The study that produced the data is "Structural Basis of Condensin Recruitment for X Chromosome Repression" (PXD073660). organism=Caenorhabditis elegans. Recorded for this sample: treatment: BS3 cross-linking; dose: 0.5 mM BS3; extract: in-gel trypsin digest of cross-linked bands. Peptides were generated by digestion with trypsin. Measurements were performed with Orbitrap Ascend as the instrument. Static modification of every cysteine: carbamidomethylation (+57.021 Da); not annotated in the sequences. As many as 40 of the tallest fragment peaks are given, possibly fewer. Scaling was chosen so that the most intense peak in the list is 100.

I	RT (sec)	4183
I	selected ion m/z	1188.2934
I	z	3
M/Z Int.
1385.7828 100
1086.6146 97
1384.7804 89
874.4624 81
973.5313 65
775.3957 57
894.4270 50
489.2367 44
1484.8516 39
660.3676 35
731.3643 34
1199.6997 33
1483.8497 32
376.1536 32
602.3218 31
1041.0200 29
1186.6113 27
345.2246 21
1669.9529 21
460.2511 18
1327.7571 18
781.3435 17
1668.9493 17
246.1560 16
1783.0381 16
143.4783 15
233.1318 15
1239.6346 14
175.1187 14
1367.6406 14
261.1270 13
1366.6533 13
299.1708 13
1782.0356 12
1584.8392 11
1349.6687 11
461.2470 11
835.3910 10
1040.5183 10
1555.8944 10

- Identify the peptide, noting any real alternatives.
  {"M(ox)IDLIEYPDFISNTILNAVGQILVVDSLDVAR": "very strong, 99%"}

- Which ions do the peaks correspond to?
  1385.78 (y13 13C), 1086.61 (y10), 1384.78 (y13), 874.46 (y8), 973.53 (y9), 775.40 (y7), 894.43 (b7), 489.24 (b4), 1484.85 (y14 13C), 660.37 (y6), 731.36 (b6), 1199.70 (y11), 1483.85 (y14), 376.15 (b3), 602.32 (b5), 345.22 (y3), 460.25 (y4), 1327.76 (y12), 246.16 (y2), 233.13 (a2), 175.12 (y1), 261.13 (b2), 1366.65 (b11), 299.17 (internal LNA)

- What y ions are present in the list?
  y1, y2, y3, y4, y6, y7, y8, y9, y10, y11, y12, y13 and y14.

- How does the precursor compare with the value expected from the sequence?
  Since the calculated m/z is 1188.2953, the error works out to -1.6 ppm.